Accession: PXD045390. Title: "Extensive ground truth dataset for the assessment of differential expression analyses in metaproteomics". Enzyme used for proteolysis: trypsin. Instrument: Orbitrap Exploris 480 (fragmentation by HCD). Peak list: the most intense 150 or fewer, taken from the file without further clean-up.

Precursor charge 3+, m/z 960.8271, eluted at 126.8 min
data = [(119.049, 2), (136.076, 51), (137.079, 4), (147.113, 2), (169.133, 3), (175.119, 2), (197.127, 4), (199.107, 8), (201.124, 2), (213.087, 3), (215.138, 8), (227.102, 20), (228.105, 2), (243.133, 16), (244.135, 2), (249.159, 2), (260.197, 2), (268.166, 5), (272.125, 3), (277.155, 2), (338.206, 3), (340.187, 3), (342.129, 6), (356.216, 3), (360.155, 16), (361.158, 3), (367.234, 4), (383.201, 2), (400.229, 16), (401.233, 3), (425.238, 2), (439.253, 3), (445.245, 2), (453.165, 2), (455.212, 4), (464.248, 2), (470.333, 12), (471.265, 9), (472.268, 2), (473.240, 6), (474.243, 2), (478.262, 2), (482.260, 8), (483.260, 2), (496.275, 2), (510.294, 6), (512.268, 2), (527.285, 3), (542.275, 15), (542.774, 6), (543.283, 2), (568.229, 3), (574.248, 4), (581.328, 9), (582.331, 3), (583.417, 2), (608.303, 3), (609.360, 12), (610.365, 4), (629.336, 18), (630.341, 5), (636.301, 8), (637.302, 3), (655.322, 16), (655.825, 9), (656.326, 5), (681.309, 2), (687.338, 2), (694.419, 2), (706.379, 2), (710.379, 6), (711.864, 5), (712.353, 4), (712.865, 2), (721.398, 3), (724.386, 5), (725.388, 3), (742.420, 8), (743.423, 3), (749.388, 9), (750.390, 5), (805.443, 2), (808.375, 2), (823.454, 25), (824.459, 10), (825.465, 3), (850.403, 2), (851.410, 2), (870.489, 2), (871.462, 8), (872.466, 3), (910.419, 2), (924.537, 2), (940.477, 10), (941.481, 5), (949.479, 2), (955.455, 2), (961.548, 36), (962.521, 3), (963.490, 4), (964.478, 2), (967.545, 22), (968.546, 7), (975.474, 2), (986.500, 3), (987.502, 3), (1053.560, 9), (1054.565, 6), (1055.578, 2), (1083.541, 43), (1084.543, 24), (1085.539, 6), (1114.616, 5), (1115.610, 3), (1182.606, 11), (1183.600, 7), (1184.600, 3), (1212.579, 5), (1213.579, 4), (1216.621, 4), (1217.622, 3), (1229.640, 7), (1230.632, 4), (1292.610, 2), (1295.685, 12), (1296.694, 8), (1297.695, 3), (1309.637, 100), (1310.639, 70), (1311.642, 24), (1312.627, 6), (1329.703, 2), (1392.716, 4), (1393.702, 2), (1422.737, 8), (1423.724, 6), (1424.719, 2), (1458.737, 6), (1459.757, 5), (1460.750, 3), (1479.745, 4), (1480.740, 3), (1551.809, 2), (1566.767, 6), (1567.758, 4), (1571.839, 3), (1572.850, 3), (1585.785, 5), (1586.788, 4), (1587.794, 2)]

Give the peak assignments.
y1 +R (175.12), y3 +PQ (400.23), y4 +A (471.27), y6 +SA (629.34), y7 +I (742.42), y8 +E (871.46), y10 +PD (1083.54), y10 2+ (542.28), y11 +E (1212.58), y12 +P (1309.64), y12 2+ (655.32), y13 2+ +L (711.86), y14 +Y (1585.79), b2 +IE (243.13), b3 +P (340.19), b4 +V (439.25), b5 +A (510.29), b6 +V (609.36), b7 +D (724.39), b8 +V (823.45), b11 +PFD (1182.61), b12 +I (1295.69), b13 +Y (1458.74), b14 +L (1571.84), y3-NH3 (383.20), y12-NH3 (1292.61), b7-H2O (706.38), b8-H2O (805.44), a2 (215.14), int PV-CO (169.13), int PV (197.13), int EP-CO (199.11), int IS (201.12), int PD (213.09), int EP (227.10), int IY-CO (249.16), int PVA (268.17), int IY (277.16), int EPD (342.13), int PFD (360.16), int PVAV (367.23), int PDEI (455.21), int PFDI (473.24), int PVAVD (482.26), int PVAVDV (581.33), int PFDIY (636.30), int PEPDEI (681.31), int PFDIYL (749.39), Y immonium (136.08), Y immonium isotope (137.08), int EP isotope (228.11), b2 isotope (244.14), int PFD isotope (361.16), y3 isotope (401.23), y4 isotope (472.27), int PFDI isotope (474.24), int PVAVD isotope (483.26), y10 2+ isotope (542.77), int PVAVDV isotope (582.33), b6 isotope (610.37), y6 isotope (630.34), int PFDIY isotope (637.30), y12 2+ isotope (655.83), y12 2+ 2nd isotope (656.33), b7 isotope (725.39), y7 isotope (743.42), int PFDIYL isotope (750.39), b8 isotope (824.46), b8 2nd isotope (825.47), y8 isotope (872.47), y10 isotope (1084.54), y10 2nd isotope (1085.54), b11 isotope (1183.60), b11 2nd isotope (1184.60), y11 isotope (1213.58), b12 isotope (1296.69), b12 2nd isotope (1297.70), y12 isotope (1310.64), y12 2nd isotope (1311.64), b14 isotope (1572.85), y14 isotope (1586.79), y14 2nd isotope (1587.79)

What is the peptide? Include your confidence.
IEPVAVDVPFDIYLPEPDEISAAPQR, 0.99
Likely also present: ELLSSYDFPGDDIPIIK (2+, m/z 961.49): y1 (147.11), y2 (260.20), b3 (356.22), y4 (470.33), y5 (583.42), b7 (808.38), y8 (870.49), y9 (967.55), y10 (1114.62), y11 (1229.64), y14 (1566.77)